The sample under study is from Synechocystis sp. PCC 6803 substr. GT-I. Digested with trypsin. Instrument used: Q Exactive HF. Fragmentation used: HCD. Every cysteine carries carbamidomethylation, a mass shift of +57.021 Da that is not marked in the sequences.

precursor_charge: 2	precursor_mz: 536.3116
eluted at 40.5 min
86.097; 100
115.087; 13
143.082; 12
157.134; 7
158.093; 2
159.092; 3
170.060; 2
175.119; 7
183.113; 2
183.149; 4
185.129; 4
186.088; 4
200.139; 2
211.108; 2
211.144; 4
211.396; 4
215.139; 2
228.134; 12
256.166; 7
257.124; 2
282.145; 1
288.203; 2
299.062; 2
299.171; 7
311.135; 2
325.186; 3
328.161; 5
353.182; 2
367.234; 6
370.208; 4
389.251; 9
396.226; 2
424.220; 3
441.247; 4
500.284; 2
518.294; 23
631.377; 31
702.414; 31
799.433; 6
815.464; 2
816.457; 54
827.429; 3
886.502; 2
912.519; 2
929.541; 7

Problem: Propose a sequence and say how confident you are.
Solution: AAINALETLR (firm, 99%)

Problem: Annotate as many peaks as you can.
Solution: 175.119 [y1], 288.203 [y2], 389.251 [y3], 518.294 [y4], 631.377 [y5], 702.414 [y6], 816.457 [y7], 929.541 [y8], 143.082 [b2], 256.166 [b3], 370.208 [b4], 441.247 [b5], 158.093 [y1-NH3], 500.284 [y4-H2O], 799.433 [y7-NH3], 912.519 [y8-NH3], 353.182 [b4-NH3], 424.220 [b5-NH3], 115.087 [a2], 157.134 [internal AI-CO], 185.129 [internal AI], 186.088 [internal NA], 200.139 [internal IN-CO], 215.139 [internal TL], 228.134 [internal IN], 299.171 [internal AIN], 86.097 [Imm-L/I]

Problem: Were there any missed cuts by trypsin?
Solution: None present.

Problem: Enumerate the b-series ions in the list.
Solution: b2, b3, b4 and b5.

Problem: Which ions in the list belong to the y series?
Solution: y1, y2, y3, y4, y5, y6, y7 and y8.

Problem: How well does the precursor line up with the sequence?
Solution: The computed m/z is 536.3115; the error is therefore +0.2 ppm.